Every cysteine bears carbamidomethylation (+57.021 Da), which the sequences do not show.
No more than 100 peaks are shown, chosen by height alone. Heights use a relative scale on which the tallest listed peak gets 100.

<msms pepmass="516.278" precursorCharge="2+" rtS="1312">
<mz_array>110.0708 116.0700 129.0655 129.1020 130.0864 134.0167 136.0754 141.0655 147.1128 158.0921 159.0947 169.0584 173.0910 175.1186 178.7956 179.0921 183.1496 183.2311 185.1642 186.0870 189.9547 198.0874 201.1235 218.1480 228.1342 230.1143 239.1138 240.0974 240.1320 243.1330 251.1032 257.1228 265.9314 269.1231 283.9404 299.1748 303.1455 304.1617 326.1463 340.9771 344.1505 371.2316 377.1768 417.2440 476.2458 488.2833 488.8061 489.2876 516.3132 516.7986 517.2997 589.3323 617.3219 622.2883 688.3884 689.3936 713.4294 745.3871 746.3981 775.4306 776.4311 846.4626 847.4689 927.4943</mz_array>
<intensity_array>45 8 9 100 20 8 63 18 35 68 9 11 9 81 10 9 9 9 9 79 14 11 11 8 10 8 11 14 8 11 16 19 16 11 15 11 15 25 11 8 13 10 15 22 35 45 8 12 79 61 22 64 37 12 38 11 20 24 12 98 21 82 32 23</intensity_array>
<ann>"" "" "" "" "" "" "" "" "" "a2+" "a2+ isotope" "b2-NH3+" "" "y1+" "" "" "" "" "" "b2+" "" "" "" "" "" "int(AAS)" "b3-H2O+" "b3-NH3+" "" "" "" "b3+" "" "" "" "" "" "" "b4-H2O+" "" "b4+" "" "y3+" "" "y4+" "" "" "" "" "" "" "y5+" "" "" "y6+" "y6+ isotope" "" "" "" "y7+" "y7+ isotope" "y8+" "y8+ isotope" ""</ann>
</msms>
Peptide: NAASVIVSDR
Est. probability: 99%
Elemental formula: C42H74N14O16
Explained intensity: 43%
Residues the ladder does not order: N1-A2, S8-D9

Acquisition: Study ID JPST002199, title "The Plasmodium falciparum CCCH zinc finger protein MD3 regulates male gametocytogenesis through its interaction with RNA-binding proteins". Recorded for this sample: organism: Plasmodium falciparum. Proteins were cut into peptides with trypsin. Fragmentation type: HCD.